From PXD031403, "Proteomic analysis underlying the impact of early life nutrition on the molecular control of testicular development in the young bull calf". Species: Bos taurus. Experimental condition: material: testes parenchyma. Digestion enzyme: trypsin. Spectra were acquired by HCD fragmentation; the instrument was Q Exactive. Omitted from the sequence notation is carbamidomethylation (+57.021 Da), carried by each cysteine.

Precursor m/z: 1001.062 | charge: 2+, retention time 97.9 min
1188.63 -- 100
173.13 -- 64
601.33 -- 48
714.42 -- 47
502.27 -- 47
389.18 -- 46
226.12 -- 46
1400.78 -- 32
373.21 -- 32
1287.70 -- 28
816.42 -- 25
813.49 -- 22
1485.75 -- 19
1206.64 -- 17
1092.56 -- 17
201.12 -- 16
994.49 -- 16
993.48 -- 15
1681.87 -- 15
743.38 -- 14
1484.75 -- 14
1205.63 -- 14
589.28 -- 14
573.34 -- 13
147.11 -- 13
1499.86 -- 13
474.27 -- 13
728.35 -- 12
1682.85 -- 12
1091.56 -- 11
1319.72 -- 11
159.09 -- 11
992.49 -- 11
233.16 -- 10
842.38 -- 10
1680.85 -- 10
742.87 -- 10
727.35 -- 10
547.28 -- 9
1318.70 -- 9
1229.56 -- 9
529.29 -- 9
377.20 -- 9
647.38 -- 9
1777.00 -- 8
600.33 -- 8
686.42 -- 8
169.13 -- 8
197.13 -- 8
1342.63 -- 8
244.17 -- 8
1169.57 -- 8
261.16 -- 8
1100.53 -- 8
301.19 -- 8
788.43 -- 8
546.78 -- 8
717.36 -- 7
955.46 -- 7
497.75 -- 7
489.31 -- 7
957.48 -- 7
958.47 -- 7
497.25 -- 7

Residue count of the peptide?
18 residues.

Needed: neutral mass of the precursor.
2000.109 Da, obtained as 2 × (m/z − 1.00728).

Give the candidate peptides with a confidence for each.
1. PQYLVLVPSQLYAGVPEK (prob. 90%)

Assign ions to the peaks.
147.11: y1 +K, 373.21: y3 +PE, 529.29: y5 +GV, 600.33: y6 +A, 1188.63: y11, 1287.70: y12 +V, 1400.78: y13 +L, 1499.86: y14 +V, 226.12: b2 +PQ, 389.18: b3 +Y, 502.27: b4 +L, 601.33: b5 +V, 714.42: b6 +L, 813.49: b7 +V, 474.27: a4, 573.34: a5, 686.42: a6, 169.13: int(VP-CO), 197.13: int(VP), 489.31: int(YLVL)

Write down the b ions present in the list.
b2, b3, b4, b5, b6 and b7.